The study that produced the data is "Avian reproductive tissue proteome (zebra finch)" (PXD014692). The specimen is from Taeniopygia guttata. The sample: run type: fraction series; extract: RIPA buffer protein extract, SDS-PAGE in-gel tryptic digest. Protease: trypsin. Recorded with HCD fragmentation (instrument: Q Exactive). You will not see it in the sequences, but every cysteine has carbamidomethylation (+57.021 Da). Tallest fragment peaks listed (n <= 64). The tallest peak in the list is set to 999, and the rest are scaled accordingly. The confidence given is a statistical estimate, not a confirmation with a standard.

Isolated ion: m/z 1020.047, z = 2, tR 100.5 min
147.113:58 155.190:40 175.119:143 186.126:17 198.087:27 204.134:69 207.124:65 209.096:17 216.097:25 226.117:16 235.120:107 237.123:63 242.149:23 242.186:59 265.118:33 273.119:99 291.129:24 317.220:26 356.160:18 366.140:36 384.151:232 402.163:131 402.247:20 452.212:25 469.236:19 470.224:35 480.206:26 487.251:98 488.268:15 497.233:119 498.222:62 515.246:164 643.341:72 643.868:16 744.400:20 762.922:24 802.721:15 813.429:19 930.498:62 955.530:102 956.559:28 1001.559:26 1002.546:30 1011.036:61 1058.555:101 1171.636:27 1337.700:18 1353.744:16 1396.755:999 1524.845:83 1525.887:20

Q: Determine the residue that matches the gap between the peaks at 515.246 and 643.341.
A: With a residue mass of 128.095, lysine (K) matches the gap of 128.095.

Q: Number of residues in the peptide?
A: Residue count: 18.

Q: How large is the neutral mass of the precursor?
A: The value is 2038.079 Da, the product of (m/z − 1.00728) and 2.

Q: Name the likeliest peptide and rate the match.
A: EGSQLKPQIQSVQQAIER, probability 0.99

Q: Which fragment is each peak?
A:
1396.755: y12
384.151: b4-H2O
515.246: b5
175.119: y1
402.163: b4
497.233: b5-H2O
955.530: y17++
1058.555: y9
273.119: GSQ internal
487.251: a5
1524.845: y13
643.341: b6
930.498: y8
498.222: b5-NH3
1011.036: p-H2O++
242.186: LK internal
198.087: SQ-H2O internal
1171.636: y10
216.097: SQ internal
762.922: y13++
242.149: QL internal
744.400: y6
226.117: PQ internal

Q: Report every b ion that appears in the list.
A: b4, b5 and b6.

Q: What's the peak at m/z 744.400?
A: The signal at m/z 744.400 is annotated y6: the last 6 residues (QQAIER), charge 1+.

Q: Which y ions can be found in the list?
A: y1, y6, y8, y9, y10, y12, y13 and y17.